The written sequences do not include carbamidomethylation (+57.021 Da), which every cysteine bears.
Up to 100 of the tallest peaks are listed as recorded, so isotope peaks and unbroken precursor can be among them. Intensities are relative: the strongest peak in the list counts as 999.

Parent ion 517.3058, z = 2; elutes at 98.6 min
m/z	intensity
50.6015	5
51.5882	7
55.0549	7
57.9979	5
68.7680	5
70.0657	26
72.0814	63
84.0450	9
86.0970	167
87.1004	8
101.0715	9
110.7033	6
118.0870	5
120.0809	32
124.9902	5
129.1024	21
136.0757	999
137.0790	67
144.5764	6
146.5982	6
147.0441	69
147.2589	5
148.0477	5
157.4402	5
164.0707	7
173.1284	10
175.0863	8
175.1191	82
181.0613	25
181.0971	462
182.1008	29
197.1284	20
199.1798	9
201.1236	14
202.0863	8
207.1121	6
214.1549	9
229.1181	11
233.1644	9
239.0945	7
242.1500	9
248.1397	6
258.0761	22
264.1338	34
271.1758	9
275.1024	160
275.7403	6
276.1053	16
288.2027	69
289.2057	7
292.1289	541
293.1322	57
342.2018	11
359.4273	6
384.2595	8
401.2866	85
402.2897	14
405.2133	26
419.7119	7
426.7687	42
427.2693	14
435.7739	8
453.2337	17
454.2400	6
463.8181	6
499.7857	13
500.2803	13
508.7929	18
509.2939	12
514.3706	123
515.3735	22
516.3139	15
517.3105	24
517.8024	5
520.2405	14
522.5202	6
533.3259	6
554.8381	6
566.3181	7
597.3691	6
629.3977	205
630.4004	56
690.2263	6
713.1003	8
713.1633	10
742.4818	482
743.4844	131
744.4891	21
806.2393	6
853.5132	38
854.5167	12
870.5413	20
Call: YQLDLLLR - near certain, 99%
Monoisotopic mass: 1032.5968 Da
Precursor mass error: +0.3 ppm
Bonds covered: 7 of 7
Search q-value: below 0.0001
Source protein: 4-aminobutyrate transaminase (CNAG_02852, J9VQ60)
Location: 224-231
Taxon: Cryptococcus neoformans
Order not shown by the fragments: none
Fragment matches:
mz,ion
84.0450,immonium Q-17
86.0970,immonium L/I
87.1004,immonium L/I isotope
101.0715,immonium Q
136.0757,immonium Y
137.0790,immonium Y isotope
175.1191,y1
201.1236,int LD-28
214.1549,int QL-28
229.1181,int LD
242.1500,int QL
264.1338,a2
271.1758,y2-17
275.1024,b2-17
276.1053,b2-17 isotope
288.2027,y2
289.2057,y2 isotope
292.1289,b2
293.1322,b2 isotope
342.2018,int LDL
384.2595,y3-17
401.2866,y3
402.2897,y3 isotope
405.2133,b3
426.7687,y7-18^2
427.2693,y7-18^2 isotope
435.7739,y7^2
508.7929,parent-17^2
509.2939,parent-17^2 isotope
514.3706,y4
515.3735,y4 isotope
520.2405,b4
629.3977,y5
630.4004,y5 isotope
742.4818,y6
743.4844,y6 isotope
744.4891,y6 2nd isotope
853.5132,y7-17
854.5167,y7-17 isotope
870.5413,y7

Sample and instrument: Sample species: Cryptococcus neoformans VNI. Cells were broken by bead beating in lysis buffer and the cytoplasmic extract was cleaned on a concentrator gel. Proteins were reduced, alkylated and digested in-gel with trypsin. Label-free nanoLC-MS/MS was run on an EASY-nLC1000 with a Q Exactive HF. Conditions of this sample: strain: clinical isolate 2807 (VNI); material: cytoplasmic protein extract of yeast cells; medium: minimal medium. Protein digestion was performed with trypsin. Instrument: Q Exactive HF.